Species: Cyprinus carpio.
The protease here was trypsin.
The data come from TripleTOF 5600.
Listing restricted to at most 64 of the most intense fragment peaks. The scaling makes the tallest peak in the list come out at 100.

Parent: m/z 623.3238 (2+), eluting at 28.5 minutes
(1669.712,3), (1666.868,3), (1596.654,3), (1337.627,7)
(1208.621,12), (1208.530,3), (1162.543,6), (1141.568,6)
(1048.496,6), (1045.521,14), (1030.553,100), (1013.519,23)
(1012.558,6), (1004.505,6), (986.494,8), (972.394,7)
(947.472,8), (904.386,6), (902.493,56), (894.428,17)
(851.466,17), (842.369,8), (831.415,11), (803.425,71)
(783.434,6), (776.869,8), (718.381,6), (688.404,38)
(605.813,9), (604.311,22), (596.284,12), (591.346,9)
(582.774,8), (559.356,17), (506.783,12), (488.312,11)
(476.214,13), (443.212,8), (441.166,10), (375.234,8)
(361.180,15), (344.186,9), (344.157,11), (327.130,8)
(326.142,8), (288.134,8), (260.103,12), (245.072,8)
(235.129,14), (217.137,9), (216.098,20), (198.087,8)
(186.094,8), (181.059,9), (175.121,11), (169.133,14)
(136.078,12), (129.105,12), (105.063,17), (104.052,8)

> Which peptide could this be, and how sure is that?
SQQVDEALLSR
Est. probability: 0.99

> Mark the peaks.
y1 = 175.121, b2-H2O = 198.087, b2 = 216.098, b3-H2O = 326.142, b3-NH3 = 327.130, b3 = 344.157, y3 = 375.234, y4 = 488.312, y9-H2O²⁺ = 506.783, y5 = 559.356, y6 = 688.404, y7 = 803.425, y8 = 902.493, y9-NH3 = 1013.519, y9 = 1030.553, y10-NH3 = 1141.568

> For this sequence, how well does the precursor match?
The calculated m/z comes out at 623.3253, for an error of -2.4 ppm.

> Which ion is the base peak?
The ion observed at m/z 1030.553 is y9. It represents the last 9 residues (QVDEALLSR), charge 1+.